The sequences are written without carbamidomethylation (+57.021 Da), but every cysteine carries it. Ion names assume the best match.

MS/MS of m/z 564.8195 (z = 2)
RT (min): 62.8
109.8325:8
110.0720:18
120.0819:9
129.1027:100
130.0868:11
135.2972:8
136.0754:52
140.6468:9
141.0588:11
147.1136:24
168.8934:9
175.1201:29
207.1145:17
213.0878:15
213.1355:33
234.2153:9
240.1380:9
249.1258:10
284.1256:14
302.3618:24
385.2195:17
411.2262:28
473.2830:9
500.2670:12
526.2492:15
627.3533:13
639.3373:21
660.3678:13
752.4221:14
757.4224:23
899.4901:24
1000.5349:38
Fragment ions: 147.11 y1 +K, 411.23 y3 +TY, 526.25 y4 +D, 639.34 y5 +I, 752.42 y6 +L, 899.49 y7 +F, 1000.53 y8 +T, 129.10 y1-H2O, 130.09 y1-NH3, 473.28 b4-NH3, 120.08 imm F, 136.08 imm Y
Best match: KTFLIDTYK
Confidence in the match: almost certain
Not ruled out: -
Formula: C54H85N11O15; Monoisotopic mass: 1127.6227 Da; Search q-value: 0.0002; Residues whose order the peaks leave open: T7-Y8

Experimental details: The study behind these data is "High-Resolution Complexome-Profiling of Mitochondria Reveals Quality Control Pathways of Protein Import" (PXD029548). Organism: Saccharomyces cerevisiae. Recorded for this sample: material: isolated mitochondria; extract: digitonin-solubilised protein complexes, blue native gel slice; fraction: gel slice 113. Protease: trypsin. The instrument in this experiment was Orbitrap Exploris 480.